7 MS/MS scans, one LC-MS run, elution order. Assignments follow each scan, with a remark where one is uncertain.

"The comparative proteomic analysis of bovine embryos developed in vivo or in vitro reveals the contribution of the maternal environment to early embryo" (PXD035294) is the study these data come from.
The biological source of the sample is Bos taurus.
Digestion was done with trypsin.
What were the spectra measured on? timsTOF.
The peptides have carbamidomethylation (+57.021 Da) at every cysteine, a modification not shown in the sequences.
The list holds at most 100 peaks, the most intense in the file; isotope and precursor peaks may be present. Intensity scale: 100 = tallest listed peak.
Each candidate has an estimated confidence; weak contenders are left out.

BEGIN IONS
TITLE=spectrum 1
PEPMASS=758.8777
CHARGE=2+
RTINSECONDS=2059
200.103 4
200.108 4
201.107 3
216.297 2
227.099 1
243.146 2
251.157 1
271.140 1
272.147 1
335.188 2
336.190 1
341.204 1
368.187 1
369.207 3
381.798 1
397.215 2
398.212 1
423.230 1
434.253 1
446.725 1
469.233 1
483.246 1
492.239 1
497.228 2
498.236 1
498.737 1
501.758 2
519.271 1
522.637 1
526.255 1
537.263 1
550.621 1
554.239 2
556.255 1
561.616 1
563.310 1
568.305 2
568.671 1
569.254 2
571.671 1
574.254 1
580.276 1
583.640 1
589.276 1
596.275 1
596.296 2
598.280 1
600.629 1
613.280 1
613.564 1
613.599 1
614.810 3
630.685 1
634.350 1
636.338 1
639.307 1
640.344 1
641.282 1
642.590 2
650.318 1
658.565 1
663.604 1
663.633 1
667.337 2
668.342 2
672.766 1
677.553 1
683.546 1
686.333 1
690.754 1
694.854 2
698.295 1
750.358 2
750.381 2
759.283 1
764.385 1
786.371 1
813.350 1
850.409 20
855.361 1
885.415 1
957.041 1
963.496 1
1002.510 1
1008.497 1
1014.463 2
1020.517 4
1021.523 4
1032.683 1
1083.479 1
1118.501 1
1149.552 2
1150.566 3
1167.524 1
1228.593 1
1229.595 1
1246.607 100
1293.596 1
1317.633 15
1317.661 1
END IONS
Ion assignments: y3 at 335.188, y4 at 434.253, y5 at 563.310, y8 at 850.409, y9 at 963.496, y10 at 1020.517, y11 at 1149.552, y12 at 1246.607, y13 at 1317.633, y14²⁺ at 694.854, b3 at 200.103, b4 at 271.140, b5 at 368.187, b6 at 497.228, b8 at 667.337, b12 at 1083.479, y10-H2O at 1002.510, y10-H2O²⁺ at 501.758, y12-H2O at 1228.593, y12-NH3 at 1229.595, y12-H2O²⁺ at 614.810, y13-H2O²⁺ at 650.318, y14-NH3²⁺ at 686.333, a4 at 243.146, p-NH3²⁺ at 750.358, int(PE) at 227.099, int(PEGLSE) at 613.280, b6 iso1 at 498.236, y10 iso1 at 1021.523
Candidate peptides: {"GAAAPEGLSEAEVTSK": "99%"}
Monoisotopic mass: 1515.7417 Da | Neutral mass: 1515.741 Da | Order not shown by the fragments: G1-A2, S9-A11, T14-K16

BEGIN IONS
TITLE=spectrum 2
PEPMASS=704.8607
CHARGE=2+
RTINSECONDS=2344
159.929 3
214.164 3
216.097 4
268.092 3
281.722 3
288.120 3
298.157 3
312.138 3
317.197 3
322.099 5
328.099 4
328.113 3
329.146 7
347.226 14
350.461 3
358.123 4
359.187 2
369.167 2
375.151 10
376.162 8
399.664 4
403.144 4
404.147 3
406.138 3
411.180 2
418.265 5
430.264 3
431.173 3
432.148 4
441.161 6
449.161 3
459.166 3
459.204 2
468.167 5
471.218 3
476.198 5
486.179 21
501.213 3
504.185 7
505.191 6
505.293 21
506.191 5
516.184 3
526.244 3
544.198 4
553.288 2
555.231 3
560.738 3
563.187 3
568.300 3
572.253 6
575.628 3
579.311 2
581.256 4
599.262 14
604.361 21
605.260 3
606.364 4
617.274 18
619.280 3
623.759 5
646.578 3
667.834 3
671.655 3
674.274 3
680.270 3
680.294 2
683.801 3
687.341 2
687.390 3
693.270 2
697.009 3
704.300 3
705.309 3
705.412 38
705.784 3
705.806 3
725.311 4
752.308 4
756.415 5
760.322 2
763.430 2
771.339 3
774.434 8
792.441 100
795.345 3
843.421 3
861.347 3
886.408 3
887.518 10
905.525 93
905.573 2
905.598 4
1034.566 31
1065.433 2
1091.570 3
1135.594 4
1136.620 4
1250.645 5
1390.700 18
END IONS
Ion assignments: y3 at 347.226, y4 at 418.265, y5 at 505.293, y6 at 604.361, y8 at 792.441, y9 at 905.525, y10 at 1034.566, y11 at 1135.594, y11²⁺ at 568.300, y12 at 1250.645, b4 at 375.151, b5 at 504.185, b6 at 617.274, y7-H2O at 687.390, y8-H2O at 774.434, y9-H2O at 887.518, y13-NH3²⁺ at 667.834, b5-H2O at 486.179, b6-H2O at 599.262, b9-H2O at 886.408, a5 at 476.198, int(TVSA) at 359.187, int(DTEL) at 459.204
Candidate peptides: {"GTDTELSTVSAVTK": "99%"}
Monoisotopic mass: 1407.7093 Da | Neutral mass: 1407.707 Da | Order not shown by the fragments: G1-T2, S7-T8, V12-K14

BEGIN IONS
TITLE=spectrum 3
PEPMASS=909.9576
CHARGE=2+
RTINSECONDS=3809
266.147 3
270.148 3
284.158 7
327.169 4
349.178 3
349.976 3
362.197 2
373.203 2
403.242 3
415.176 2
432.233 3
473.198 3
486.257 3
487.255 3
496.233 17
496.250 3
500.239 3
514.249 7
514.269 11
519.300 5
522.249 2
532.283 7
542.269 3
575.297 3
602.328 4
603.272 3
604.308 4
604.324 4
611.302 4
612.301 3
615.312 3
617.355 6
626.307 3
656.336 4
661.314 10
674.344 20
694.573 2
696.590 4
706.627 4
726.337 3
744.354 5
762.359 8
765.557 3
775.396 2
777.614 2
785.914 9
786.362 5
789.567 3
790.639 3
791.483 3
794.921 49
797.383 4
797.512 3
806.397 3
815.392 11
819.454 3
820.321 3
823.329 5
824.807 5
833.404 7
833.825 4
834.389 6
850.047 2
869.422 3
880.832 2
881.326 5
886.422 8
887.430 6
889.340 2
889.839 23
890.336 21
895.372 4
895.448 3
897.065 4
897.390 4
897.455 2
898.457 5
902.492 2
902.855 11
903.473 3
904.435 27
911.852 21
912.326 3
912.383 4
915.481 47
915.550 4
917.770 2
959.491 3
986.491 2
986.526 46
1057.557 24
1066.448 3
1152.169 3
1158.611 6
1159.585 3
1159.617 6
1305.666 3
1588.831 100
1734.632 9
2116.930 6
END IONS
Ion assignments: y5 at 617.355, y8 at 915.481, y9 at 986.526, y10 at 1057.557, y11 at 1158.611, y12 at 1305.666, y15 at 1588.831, y15²⁺ at 794.921, b4 at 415.176, b5 at 514.249, b6 at 661.314, b7 at 762.359, b8 at 833.404, b9 at 904.435, y8-H2O at 897.455, y8-NH3 at 898.457, y15-H2O²⁺ at 785.914, b5-H2O at 496.233, b7-H2O at 744.354, b8-H2O at 815.392, b9-H2O at 886.422, int(PSV-H2O) at 266.147, int(PSV) at 284.158, b9-H2O iso1 at 887.430, y11 iso1 at 1159.617
Candidate peptides: {"TEPSVFTAAPSNSELIR": "99%"}
Monoisotopic mass: 1817.9159 Da | Neutral mass: 1817.901 Da | Order not shown by the fragments: T1-E2, P3-S4, P10-N12, S13-R17

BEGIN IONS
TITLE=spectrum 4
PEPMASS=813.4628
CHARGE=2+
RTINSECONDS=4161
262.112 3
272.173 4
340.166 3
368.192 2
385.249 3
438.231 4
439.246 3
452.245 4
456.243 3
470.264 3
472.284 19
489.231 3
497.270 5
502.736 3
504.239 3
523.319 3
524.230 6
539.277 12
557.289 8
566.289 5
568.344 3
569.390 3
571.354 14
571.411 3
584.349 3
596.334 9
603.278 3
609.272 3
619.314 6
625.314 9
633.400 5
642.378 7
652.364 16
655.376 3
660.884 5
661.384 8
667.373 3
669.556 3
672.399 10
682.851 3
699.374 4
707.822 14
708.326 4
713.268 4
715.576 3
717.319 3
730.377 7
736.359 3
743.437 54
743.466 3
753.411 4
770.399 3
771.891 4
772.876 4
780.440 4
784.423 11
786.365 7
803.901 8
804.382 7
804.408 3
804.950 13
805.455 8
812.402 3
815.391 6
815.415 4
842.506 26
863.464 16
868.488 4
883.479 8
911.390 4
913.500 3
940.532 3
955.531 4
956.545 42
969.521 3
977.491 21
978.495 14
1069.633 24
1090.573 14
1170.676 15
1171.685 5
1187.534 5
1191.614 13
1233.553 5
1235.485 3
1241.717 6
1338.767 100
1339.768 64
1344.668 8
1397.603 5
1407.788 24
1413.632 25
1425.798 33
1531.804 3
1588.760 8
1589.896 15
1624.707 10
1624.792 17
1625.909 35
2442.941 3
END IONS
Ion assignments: y2 at 272.173, y7 at 743.437, y11 at 1069.633, y12 at 1170.676, b5 at 456.243, b6 at 557.289, b9 at 770.399, b10 at 883.479, b5-H2O at 438.231, b6-H2O at 539.277, p-NH3²⁺ at 804.950, p at 1625.909, p-NH3²⁺ iso1 at 805.455, y12 iso1 at 1171.685
Candidate peptides: {"ALSSPTAAALGVTITPR": "40%", "ALSSPTAAAGLVTITPR": "35%"}
These differ by one swap of neighbours.
Neutral mass: 1624.911 Da

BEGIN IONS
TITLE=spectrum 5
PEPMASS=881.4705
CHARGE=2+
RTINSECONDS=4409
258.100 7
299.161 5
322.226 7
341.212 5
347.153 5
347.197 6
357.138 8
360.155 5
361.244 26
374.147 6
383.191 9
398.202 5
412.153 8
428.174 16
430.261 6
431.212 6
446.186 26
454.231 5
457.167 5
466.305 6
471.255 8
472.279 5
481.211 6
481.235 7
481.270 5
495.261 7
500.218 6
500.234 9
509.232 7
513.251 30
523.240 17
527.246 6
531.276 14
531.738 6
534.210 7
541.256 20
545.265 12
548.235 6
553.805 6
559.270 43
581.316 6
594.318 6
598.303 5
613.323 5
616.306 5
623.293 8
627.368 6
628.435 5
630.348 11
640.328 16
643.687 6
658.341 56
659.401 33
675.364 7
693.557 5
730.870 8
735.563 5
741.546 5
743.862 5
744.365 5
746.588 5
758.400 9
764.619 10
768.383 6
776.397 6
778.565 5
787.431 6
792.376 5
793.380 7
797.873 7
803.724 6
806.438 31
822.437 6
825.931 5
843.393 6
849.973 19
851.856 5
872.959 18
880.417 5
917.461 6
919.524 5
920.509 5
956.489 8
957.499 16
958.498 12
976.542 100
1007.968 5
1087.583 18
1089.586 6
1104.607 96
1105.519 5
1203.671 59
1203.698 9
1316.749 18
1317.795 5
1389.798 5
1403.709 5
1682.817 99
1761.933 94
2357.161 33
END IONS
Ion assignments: y3 at 361.244, y7 at 659.401, y8 at 806.438, y9 at 919.524, y10 at 976.542, y11 at 1104.607, y12 at 1203.671, y13 at 1316.749, y16²⁺ at 787.431, b5 at 446.186, b6 at 559.270, b7 at 658.341, b10 at 956.489, y11-NH3 at 1087.583, b4-H2O at 357.138, b5-H2O at 428.174, b6-H2O at 541.256, b7-H2O at 640.328, b8-H2O at 768.383, a6 at 531.276, p-NH3²⁺ at 872.959, p at 1761.933
Candidate peptides: {"STGEALVQGLM(ox)GAAVTLK": "99%"}
Monoisotopic mass: 1760.9342 Da | Neutral mass: 1760.926 Da | Order not shown by the fragments: S1-T2, G3-A5, G12-V15, T16-K18

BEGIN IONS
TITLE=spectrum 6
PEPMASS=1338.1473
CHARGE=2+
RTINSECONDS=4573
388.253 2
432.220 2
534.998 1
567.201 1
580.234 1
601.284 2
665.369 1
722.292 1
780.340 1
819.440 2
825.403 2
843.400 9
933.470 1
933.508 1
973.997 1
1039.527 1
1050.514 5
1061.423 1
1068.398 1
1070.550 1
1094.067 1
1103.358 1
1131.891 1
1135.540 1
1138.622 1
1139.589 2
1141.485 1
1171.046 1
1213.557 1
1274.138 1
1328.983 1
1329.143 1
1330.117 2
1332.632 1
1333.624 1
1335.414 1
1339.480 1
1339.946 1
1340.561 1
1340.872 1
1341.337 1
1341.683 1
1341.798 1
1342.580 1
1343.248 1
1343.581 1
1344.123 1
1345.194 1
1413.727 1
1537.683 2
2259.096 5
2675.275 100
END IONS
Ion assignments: y3 at 388.253, y7 at 819.440, y8 at 933.470, y10 at 1135.540, y13 at 1537.683, y20 at 2259.096, b8 at 843.400, b10 at 1039.527, b11 at 1138.622, b8-H2O at 825.403, p-H2O²⁺ at 1329.143, p at 2675.275
Candidate peptides: {"LTSDPTDIPVVCLESDNGNIM(ox)IQK": "90%"}
Monoisotopic mass: 2674.2830 Da | Neutral mass: 2674.280 Da | Order not shown by the fragments: L1-D4, P5-I8, P9-V10, C12-E14, S15-D16, G18-M21, I22-K24

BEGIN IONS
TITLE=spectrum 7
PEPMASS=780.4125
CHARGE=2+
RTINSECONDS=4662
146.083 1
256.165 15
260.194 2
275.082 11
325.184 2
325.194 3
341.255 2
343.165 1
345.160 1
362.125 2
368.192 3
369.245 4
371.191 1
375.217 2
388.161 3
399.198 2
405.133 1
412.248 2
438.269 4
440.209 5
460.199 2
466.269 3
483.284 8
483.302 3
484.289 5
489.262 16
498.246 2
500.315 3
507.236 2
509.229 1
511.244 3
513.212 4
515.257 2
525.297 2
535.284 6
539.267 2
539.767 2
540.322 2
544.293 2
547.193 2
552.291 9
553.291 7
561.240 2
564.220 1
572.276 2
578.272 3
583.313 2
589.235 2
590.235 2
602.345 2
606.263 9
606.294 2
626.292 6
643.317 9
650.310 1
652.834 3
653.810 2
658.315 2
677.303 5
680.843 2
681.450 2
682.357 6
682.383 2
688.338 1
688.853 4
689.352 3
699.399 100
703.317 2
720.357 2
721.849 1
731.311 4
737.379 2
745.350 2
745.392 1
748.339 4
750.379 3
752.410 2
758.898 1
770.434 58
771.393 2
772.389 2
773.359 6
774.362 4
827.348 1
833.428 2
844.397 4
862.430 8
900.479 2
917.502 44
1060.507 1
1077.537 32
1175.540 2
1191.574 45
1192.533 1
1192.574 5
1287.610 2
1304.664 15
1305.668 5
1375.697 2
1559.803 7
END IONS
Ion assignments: y2 at 260.194, y3 at 375.217, y4 at 489.262, y5 at 602.345, y6 at 699.399, y7 at 770.434, y8 at 917.502, y9 at 1077.537, y9²⁺ at 539.267, y10 at 1191.574, y11 at 1304.664, y11²⁺ at 652.834, y12 at 1375.697, y12²⁺ at 688.338, b3 at 256.165, b4 at 369.245, b5 at 483.284, b6 at 643.317, y6-NH3 at 682.383, y7-H2O at 752.410, y8-NH3 at 900.479, y9-NH3 at 1060.507, y11-NH3 at 1287.610, b5-NH3 at 466.269, b6-NH3 at 626.292, b7-H2O at 772.389, b7-NH3 at 773.359, b8-NH3 at 844.397, a4 at 341.255, p-H2O²⁺ at 771.393, p at 1559.803, int(PIN) at 325.184, int(LNC) at 388.161, int(PIND) at 440.209, int(PINDL) at 553.291, b5 iso1 at 484.289, y9²⁺ iso1 at 539.767, b7-NH3 iso1 at 774.362, y10 iso1 at 1192.574, y11 iso1 at 1305.668
Candidate peptides: {"ALALNCFAPINDLK": "99%"}
Monoisotopic mass: 1558.8177 Da | Neutral mass: 1558.810 Da | Order not shown by the fragments: A1-L2, L13-K14